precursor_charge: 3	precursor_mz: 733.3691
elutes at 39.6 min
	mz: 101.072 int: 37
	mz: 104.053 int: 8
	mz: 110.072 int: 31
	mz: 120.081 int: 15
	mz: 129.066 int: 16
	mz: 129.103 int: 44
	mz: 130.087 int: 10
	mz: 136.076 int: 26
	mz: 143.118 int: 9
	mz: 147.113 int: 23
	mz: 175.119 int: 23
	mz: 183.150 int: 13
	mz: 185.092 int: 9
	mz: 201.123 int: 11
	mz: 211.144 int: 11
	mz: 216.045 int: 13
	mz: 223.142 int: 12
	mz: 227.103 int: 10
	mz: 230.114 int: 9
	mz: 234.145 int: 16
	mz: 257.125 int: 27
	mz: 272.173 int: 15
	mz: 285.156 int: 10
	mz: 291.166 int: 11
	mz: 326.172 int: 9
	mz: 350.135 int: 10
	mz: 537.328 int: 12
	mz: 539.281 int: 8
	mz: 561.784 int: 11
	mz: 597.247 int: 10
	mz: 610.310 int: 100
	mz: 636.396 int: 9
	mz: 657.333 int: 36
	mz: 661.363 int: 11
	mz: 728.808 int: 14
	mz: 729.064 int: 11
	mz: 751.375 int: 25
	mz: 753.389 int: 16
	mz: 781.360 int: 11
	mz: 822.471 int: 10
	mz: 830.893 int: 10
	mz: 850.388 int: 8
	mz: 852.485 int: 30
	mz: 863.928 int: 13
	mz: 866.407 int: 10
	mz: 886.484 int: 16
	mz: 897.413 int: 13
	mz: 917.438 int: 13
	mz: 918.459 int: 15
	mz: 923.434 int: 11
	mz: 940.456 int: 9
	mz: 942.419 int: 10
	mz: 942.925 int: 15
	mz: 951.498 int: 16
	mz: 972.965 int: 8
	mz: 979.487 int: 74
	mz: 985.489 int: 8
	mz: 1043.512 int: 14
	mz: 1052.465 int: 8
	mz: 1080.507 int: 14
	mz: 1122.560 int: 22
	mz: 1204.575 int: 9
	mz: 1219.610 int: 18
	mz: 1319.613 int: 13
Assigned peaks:
101.07: immonium Q
129.10: y1-18
130.09: y1-17
136.08: immonium Y
147.11: y1
201.12: a2
234.15: y2
285.16: b5^2
291.17: y3
561.78: y9^2
610.31: y10^2
657.33: y17^3
753.39: b7
863.93: y15^2
897.41: y7
979.49: b9
985.49: y17^2
1122.56: y9
1219.61: y10
Possible identities:
#1 IDSRPPSPEPPKQEYWGSK | 99%
Modified residues: none
Chemical formula: C99H148N26O31
Precursor error: +2.3 ppm
Backbone bonds with an ion: 10 of 18
Source protein: Zinc finger homeobox protein 3 (ZFHX3, Q15911)
Residues: 2224-2242
Stretches of unproven order: I1-D2, S3-R4, P6-S7, P8-E9, P11-K12, Q13-W16

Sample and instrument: Sample species: Homo sapiens. Conditions of this sample: material: bladder tissue; method: LC-MS/MS, Q Exactive HF. Protease for the digest: trypsin. Note that fragmentation was by HCD.